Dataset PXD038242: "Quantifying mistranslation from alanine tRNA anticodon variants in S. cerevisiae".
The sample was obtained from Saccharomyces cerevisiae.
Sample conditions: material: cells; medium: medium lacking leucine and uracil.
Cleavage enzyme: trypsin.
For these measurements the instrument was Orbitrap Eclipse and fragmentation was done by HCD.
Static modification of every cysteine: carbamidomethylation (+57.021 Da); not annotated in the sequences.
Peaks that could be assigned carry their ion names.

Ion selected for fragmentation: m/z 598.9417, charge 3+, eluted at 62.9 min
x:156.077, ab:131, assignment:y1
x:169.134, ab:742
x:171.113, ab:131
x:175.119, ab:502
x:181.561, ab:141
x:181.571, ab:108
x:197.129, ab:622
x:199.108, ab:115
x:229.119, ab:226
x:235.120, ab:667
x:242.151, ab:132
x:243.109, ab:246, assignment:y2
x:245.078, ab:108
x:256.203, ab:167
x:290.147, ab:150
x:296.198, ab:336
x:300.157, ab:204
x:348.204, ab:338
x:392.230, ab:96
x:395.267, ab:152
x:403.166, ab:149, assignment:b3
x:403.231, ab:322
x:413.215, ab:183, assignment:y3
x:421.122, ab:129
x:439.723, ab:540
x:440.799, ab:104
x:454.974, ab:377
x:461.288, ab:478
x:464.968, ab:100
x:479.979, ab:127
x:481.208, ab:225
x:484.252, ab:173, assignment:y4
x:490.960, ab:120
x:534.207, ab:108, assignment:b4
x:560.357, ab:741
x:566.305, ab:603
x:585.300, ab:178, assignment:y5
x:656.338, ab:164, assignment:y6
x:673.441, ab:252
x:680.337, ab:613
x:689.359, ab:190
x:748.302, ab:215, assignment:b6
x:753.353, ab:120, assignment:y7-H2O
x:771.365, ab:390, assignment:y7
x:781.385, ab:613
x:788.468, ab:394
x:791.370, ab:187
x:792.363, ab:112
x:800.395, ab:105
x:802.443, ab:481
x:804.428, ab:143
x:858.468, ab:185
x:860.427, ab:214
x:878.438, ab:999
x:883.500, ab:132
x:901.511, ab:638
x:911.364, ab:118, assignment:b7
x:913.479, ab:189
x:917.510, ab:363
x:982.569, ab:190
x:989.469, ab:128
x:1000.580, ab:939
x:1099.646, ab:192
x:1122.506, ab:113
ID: ICEMVDYIDATAK[Acetyl]SH [90%]
Modifications: acetylation on K13 | Formula: C76H119N19O27S2 | Theoretical neutral mass: 1793.7964 Da | Matched intensity: 12% | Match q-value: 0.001 | Protein match: ATP-dependent 6-phosphofructokinase subunit alpha (PFK1, P16861) | Protein's organism: Saccharomyces cerevisiae | Precursor neutral mass: 1793.803 Da | Order not fixed by the main ion series: I1-E3, V5-D6